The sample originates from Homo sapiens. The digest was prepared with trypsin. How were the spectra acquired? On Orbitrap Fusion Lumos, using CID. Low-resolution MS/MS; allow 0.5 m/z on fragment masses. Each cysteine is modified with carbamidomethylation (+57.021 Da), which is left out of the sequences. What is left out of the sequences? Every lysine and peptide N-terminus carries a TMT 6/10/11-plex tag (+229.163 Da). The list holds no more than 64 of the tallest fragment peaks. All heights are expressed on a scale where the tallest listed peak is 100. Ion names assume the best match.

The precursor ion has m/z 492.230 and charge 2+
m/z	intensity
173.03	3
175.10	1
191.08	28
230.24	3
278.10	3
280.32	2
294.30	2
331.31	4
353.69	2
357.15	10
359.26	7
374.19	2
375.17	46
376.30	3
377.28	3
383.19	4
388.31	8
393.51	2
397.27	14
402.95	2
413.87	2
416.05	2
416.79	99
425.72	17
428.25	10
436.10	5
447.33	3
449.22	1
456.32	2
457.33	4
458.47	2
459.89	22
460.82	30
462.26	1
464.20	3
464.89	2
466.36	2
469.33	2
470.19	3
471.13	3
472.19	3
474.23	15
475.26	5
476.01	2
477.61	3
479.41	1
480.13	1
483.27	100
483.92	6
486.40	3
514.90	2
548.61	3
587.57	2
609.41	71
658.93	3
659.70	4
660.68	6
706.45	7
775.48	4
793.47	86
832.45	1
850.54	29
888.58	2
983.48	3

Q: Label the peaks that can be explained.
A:
* 191.08 = y2+
* 278.10 = y3+
* 375.17 = y4+
* 331.31 = b1+
* 609.41 = b3+
* 706.45 = b4+
* 793.47 = b5+
* 850.54 = b6+
* 357.15 = y4-H2O+
* 775.48 = b5-H2O+
* 483.27 = precursor-H2O++
* 376.30 = y4+ isotope

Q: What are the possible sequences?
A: TYDPSGD (confident)

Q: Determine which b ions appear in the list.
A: b1, b3, b4, b5 and b6.

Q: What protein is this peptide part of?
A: Nucleolar protein 58 (NOP58, Q9Y2X3), residues 427 to 433.

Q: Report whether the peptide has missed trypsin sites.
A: No site was missed.